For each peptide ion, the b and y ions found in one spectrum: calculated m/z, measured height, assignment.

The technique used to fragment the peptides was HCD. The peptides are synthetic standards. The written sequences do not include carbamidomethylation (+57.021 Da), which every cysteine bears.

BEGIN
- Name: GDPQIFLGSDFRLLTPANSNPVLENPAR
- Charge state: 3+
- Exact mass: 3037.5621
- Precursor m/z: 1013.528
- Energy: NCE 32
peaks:
* 175.119 -> 33 [y1]
* 270.108 -> 5 [b3]
* 343.209 -> 28 [y3]
* 398.167 -> 23 [b4]
* 448.253 -> 14 [y8^2]
* 457.252 -> 47 [y4]
* 511.251 -> 25 [b5]
* 586.294 -> 26 [y5]
* 658.320 -> 24 [b6]
* 689.857 -> 16 [y13^2]
* 699.378 -> 31 [y6]
* 771.404 -> 18 [b7]
* 798.447 -> 10 [y7]
* 895.500 -> 100 [y8]
* 931.516 -> 5 [y17^2]
* 1005.050 -> 70 [y18^2]
* 1009.543 -> 18 [y9]
* 1062.563 -> 11 [y19^2]
* 1096.575 -> 17 [y10]
* 1106.079 -> 8 [y20^2]
* 1134.590 -> 69 [y21^2]
* 1191.132 -> 42 [y22^2]
* 1210.617 -> 14 [y11]
* 1264.666 -> 51 [y23^2]
* 1281.655 -> 11 [y12]
* 1378.707 -> 45 [y13]
* 1479.755 -> 13 [y14]
END

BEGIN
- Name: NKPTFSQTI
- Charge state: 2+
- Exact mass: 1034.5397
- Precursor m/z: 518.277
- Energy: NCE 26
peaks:
* 132.102 -> 44 [y1]
* 233.150 -> 100 [y2]
* 243.145 -> 54 [b2]
* 294.661 -> 1 [b5^2]
* 338.177 -> 6 [b6^2]
* 340.198 -> 1 [b3]
* 361.208 -> 5 [y3]
* 402.206 -> 15 [b7^2]
* 441.246 -> 9 [b4]
* 448.240 -> 7 [y4]
* 452.730 -> 40 [b8^2]
* 588.314 -> 28 [b5]
* 595.309 -> 3 [y5]
* 675.346 -> 18 [b6]
* 696.356 -> 1 [y6]
* 793.409 -> 77 [y7]
* 803.405 -> 97 [b7]
* 904.452 -> 48 [b8]
* 921.504 -> 3 [y8]
END

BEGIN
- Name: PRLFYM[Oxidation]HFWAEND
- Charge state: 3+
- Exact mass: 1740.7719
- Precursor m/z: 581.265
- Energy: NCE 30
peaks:
* 134.045 -> 72 [y1]
* 248.088 -> 32 [y2]
* 481.239 -> 28 [b7^2]
* 554.773 -> 79 [b8^2]
* 647.813 -> 46 [b9^2]
* 683.332 -> 100 [b10^2]
* 747.853 -> 38 [b11^2]
* 804.874 -> 24 [b12^2]
* 961.471 -> 21 [b7]
END